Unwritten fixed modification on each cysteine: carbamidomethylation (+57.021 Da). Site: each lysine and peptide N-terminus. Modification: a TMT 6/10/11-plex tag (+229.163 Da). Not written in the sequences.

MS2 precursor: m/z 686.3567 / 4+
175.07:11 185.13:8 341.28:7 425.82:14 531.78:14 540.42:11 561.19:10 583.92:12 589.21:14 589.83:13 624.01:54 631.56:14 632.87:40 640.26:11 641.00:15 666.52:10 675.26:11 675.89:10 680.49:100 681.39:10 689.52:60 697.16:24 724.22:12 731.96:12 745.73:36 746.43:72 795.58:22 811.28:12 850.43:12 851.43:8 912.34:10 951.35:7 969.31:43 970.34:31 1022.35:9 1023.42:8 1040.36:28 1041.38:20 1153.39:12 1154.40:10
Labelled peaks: 175.07: y1 +R, 561.19: y4 +AWE, 724.22: y5 +Y, 811.28: y6 +S, 912.34: y7 +T, 969.31: y8 +G, 1040.36: y9 +A, 1153.39: y10 +L, 850.43: b5, 425.82: b5^2, 531.78: b7^2 +PD, 589.21: b8^2 +D, 632.87: b9^2 +S, 689.52: b10^2 +L, 745.73: b11^2 +L, 795.58: b12^2 +V, 951.35: y8-H2O, 1022.35: y9-H2O, 341.28: b4-H3PO4^2, 540.42: b8-H3PO4^2, 583.92: b9-H3PO4^2, 640.26: b10-H3PO4^2, 851.43: b5 M+1, 970.34: y8 M+1, 1041.38: y9 M+1, 1154.40: y10 M+1
First choice: RLS[Phospho]LAPDDSLLVLAGTSYAWER
Confidence: 99%
Runners-up: none found
Theoretical neutral mass: 2741.3992 Da; Error: -0.6 ppm; Matched intensity: 57%; From protein: 3-hydroxyanthranilate 3,4-dioxygenase (HAAO, P46952); Observed mass: 2741.398 Da

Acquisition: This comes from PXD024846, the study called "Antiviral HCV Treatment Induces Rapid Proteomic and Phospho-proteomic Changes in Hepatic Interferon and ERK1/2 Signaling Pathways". Source organism: Homo sapiens. Sample conditions: material: liver biopsy; clinical group: chronic hepatitis C virus infection; treatment: before and after direct-acting antiviral therapy mixed in TMT plex. Instrument: Orbitrap Fusion. Fragment tolerance: 0.5 m/z.